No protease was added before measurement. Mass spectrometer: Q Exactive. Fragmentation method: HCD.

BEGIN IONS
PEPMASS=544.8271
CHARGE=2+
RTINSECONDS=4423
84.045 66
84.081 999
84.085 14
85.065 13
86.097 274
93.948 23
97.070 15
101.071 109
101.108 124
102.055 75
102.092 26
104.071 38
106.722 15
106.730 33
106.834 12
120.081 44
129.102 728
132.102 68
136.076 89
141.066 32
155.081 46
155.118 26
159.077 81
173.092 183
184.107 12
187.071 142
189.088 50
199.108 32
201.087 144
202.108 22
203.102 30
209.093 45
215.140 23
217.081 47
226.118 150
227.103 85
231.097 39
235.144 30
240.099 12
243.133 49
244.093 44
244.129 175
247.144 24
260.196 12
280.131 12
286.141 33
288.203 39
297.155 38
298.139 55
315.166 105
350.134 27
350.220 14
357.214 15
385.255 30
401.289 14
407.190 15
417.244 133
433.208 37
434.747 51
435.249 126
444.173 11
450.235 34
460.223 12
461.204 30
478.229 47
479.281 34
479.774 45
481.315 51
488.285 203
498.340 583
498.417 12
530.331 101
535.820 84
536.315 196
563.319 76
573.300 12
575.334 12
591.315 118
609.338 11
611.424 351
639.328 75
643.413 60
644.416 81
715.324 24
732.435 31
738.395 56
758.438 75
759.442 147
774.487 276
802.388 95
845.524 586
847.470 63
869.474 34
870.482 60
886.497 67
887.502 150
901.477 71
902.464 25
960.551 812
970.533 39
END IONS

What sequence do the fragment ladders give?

The precursor appears at m/z 544.8271 with charge 2+; its neutral mass is 1087.640 Da.

y ladder as read from the C-terminus, with water plus a proton (19.018) as the base:
y1 132.102: +113.084 = L/I
y2 288.203: +156.101 = R
y3 401.289: +113.086 = L/I
y4 498.340: +97.051 = P
y5 611.424: +113.084 = L/I
y6 774.487: +163.063 = Y
y7 845.524: +71.037 = A
y8 960.551: +115.027 = D
From: last y ion; to: whole peptide (MH+); difference: 128.10 = K

b series, N-terminal end first, starting from the mass of a proton (1.007):
b2 244.129: +243.122 = a gap that may be D + K, or R + S (this step gives no order)
b3 315.166: +71.037 = A
b4 478.229: +163.063 = Y
b5 591.315: +113.086 = L/I

The matched peptide reads KDAYLPLRL and has a calculated mass of 1087.639 Da. Telling L from I takes more than these masses.

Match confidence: 0.99
Ion assignments: 84.081: imm K-NH3, 86.097: imm L/I, 101.108: a1, 132.102: y1, 136.076: imm Y, 159.077: internal DA-CO, 187.071: internal DA, 226.118: b2-H2O, 227.103: b2-NH3, 244.129: b2, 288.203: y2, 297.155: b3-H2O, 298.139: b3-NH3, 315.166: b3, 350.134: internal DAY, 401.289: y3, 450.235: a4, 460.223: b4-H2O, 461.204: b4-NH3, 478.229: b4, 479.281: b8++, 481.315: y4-NH3, 498.340: y4, 535.820: precursor-H2O++, 536.315: precursor-NH3++, 563.319: a5, 573.300: b5-H2O, 591.315: b5, 611.424: y5, 774.487: y6, 845.524: y7, 960.551: y8
Further peaks fit a co-eluting peptide: AEQDLIREL/2 at m/z 543.79, with 201.087: b2, 417.244: y3, 444.173: b4, 530.331: y4, 643.413: y5, 758.438: y6, 886.497: y7